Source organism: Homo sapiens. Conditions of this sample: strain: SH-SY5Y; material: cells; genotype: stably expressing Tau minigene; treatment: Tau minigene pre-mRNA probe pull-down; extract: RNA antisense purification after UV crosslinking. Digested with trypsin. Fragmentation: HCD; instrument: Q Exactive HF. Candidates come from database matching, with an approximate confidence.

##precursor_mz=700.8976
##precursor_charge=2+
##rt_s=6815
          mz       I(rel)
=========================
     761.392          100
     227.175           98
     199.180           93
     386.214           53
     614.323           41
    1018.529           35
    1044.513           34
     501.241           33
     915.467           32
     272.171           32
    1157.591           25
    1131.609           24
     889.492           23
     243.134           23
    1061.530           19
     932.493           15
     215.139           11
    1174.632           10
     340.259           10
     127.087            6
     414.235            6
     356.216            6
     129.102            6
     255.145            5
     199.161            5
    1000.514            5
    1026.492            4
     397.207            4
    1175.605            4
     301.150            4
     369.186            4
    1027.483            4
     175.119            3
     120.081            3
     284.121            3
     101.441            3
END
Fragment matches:
175.119: y1
272.171: y2
386.214: y3
501.241: y4
614.323: y5
761.392: y6
932.493: y7
1061.530: y8
227.175: b2
340.259: b3
255.145: y2-17
369.186: y3-17
915.467: y7-17
1044.513: y8-17
1157.591: y9-17
199.180: a2
215.139: int. IE-28
243.134: int. IE
301.150: int. EK(carb)
356.216: int. LIE
414.235: int. IEK(carb)
120.081: Imm-F
Peptide: LLIEK(carb)FIDNPR
Match confidence: probable
Other possibilities: none
Calculated mass: 1399.7823 Da | Mass error: -1.2 ppm | Intensity explained: 83% | Bonds covered: 9 of 10 | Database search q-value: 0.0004 | Source protein: Propionyl-CoA carboxylase alpha chain, mitochondrial (PCCA, P05165) | Protein positions: 258-268 | Measured neutral mass: 1399.781 Da | Order not fixed by the main ion series: none